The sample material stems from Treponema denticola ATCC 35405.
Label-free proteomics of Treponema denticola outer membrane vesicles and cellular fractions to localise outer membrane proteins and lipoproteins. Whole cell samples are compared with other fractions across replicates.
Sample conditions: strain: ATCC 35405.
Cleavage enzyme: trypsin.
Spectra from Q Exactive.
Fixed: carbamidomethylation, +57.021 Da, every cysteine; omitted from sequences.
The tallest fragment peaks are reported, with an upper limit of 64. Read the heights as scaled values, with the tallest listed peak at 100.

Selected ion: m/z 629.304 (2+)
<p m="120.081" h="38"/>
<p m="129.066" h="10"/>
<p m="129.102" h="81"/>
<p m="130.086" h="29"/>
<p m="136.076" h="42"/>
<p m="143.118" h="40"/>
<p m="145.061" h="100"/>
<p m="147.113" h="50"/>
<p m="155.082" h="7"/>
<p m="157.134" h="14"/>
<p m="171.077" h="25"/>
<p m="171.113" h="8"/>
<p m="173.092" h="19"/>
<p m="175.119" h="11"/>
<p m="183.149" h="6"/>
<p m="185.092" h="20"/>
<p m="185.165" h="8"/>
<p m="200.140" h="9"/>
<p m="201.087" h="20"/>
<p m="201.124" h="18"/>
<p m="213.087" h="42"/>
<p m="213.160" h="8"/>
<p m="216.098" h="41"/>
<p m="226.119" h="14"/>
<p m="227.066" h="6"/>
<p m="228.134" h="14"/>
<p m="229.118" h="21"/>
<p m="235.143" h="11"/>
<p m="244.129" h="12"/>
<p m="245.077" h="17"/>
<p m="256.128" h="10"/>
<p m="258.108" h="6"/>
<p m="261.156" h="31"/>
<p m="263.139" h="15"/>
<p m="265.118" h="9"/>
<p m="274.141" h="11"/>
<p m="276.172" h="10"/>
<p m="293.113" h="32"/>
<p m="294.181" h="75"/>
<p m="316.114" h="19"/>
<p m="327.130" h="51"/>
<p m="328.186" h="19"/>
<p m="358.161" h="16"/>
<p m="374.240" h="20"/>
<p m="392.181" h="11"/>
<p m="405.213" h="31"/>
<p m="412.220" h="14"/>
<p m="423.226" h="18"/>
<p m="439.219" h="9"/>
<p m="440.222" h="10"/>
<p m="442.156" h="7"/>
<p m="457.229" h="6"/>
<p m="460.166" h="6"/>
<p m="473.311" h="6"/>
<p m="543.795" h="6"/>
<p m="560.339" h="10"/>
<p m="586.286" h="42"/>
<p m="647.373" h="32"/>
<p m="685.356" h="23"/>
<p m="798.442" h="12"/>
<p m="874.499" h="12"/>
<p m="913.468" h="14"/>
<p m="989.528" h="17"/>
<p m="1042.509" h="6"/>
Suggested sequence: SGAEDLVYEFK
Confidence: 99%
PTMs: none | Species: Treponema denticola | Measured neutral mass: 1256.593 Da | Residues whose order the peaks leave open: S1-G2
What each peak is: {"120.081": "imm F", "129.066": "int(GA)", "129.102": "y1-H2O", "130.086": "y1-NH3", "136.076": "imm Y", "145.061": "b2", "147.113": "y1", "173.092": "int(AE-CO)", "185.165": "int(LV-CO)", "201.087": "int(AE)", "201.124": "int(DL-CO)", "213.160": "int(LV)", "216.098": "b3", "227.066": "int(ED-H2O)", "229.118": "int(DL)", "235.143": "int(VY-CO)", "245.077": "int(ED)", "258.108": "int(GAE)", "263.139": "int(VY)", "265.118": "int(YE-CO)", "276.172": "y2-H2O", "293.113": "int(YE)", "294.181": "y2", "316.114": "int(AED)", "327.130": "b4-H2O", "328.186": "int(DLV)", "358.161": "int(EDL)", "392.181": "int(VYE)", "405.213": "y3-H2O", "423.226": "y3", "442.156": "b5-H2O", "457.229": "int(EDLV)", "460.166": "b5", "586.286": "y4", "685.356": "y5", "798.442": "y6", "913.468": "y7", "1042.509": "y8"}